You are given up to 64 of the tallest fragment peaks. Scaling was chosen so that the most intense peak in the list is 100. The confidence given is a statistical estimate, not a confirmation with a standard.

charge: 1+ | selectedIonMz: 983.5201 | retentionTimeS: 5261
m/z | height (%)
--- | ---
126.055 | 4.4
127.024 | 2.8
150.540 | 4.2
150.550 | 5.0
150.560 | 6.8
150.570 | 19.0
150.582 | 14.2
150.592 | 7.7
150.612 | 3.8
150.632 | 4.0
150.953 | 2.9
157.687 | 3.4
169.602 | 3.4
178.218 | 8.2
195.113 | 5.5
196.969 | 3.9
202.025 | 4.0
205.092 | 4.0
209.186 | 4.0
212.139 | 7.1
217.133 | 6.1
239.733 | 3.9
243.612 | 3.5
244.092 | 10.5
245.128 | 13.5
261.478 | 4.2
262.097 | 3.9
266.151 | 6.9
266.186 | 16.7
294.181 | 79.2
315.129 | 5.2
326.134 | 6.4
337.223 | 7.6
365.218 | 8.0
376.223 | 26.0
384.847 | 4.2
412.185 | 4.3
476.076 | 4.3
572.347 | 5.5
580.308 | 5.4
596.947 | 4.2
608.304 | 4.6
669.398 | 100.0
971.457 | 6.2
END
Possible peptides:
- NEAPPVPFL [99%]
PTMs: none; Matched intensity: 56%; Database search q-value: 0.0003; Protein: GPI-anchor transamidase component PIGT (PIGT, Q969N2); Location: 344-352; Species: Homo sapiens; Residues whose order the peaks leave open: N1-E2, P5-V6, P7-L9
Fragment assignments: 669.398 = y6; 294.181 = internal PPV; 376.223 = y3; 244.092 = b2; 365.218 = internal APPV; 266.151 = internal APP; 572.347 = y5; 580.308 = a6; 315.129 = b3; 608.304 = b6; 412.185 = b4

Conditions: In terms of species, the sample is from Homo sapiens. Recorded for this sample: extract: HLA-I bound peptides (immunoprecipitation). Keep in mind that nobody digested this sample with a protease before measuring it. Spectra were acquired by HCD fragmentation; the instrument was Orbitrap Fusion Lumos.